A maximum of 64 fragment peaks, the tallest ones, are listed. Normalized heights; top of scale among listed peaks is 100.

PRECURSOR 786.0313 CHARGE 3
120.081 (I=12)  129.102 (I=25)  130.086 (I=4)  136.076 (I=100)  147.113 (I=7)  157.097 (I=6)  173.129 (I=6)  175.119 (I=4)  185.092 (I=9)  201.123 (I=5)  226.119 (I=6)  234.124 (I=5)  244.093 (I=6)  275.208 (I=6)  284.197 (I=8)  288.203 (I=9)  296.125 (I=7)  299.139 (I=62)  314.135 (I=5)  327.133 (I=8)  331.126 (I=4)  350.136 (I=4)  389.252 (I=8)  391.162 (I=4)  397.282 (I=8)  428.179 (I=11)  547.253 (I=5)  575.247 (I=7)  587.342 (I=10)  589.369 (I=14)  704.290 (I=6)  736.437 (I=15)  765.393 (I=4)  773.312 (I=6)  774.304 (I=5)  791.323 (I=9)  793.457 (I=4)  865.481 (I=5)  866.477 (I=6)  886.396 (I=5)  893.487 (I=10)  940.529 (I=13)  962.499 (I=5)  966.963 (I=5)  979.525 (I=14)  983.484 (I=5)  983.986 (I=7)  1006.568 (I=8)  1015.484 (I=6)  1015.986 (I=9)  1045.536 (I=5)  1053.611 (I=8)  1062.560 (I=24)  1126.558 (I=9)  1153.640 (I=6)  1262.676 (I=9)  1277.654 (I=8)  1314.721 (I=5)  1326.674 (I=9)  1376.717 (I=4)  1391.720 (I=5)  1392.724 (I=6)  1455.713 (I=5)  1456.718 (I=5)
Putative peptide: YYPSENFESIM(ox)NEFSLNKK
Certainty: 99%
PTMs: oxidation on M11
Elemental formula: C106H154N24O35S
Monoisotopic mass: 2355.0729 Da
Intensity explained: 75%
Measured neutral mass: 2355.072 Da
Residues the ladder does not order: S4-F7, S9-I10, S15-L16
Ions assigned: immonium F = 120.081 | y1-H2O = 129.102 | y1-NH3 = 130.086 | immonium Y = 136.076 | y1 = 147.113 | internal PS-CO = 157.097 | internal SI-CO = 173.129 | internal PS = 185.092 | internal SI = 201.123 | internal EN = 244.093 | y2 = 275.208 | internal PSE-H2O = 296.125 | a2 = 299.139 | internal PSE = 314.135 | b2 = 327.133 | internal SEN = 331.126 | y3 = 389.252 | internal ENF = 391.162 | internal PSEN = 428.179 | internal PSENF = 575.247 | y5 = 589.369 | internal PSENFE = 704.290 | y6 = 736.437 | y7 = 865.481 | y7 isotope = 866.477 | y8-NH3 = 962.499 | y16(2+) = 966.963 | y8 = 979.525 | y17-CH4SO(2+) = 983.484 | y17-CH4SO(2+) isotope = 983.986 | y17(2+) = 1015.484 | y17(2+) isotope = 1015.986 | y9-CH4SO = 1062.560 | y9 = 1126.558 | y11-CH4SO = 1262.676 | y11 = 1326.674 | y12-CH4SO = 1391.720 | y12-CH4SO isotope = 1392.724 | y12 = 1455.713 | y12 isotope = 1456.718

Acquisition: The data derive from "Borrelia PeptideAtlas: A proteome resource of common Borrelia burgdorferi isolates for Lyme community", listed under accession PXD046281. The biological source of the sample is Borreliella burgdorferi. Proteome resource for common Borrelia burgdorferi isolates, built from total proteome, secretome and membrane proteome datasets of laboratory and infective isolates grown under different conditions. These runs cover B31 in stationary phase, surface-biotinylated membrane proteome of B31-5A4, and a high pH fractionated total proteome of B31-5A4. Sample conditions: run type: fraction series; strain: B31-5A4; extract: total proteome, high pH reversed-phase fractionation; fraction: fraction 8.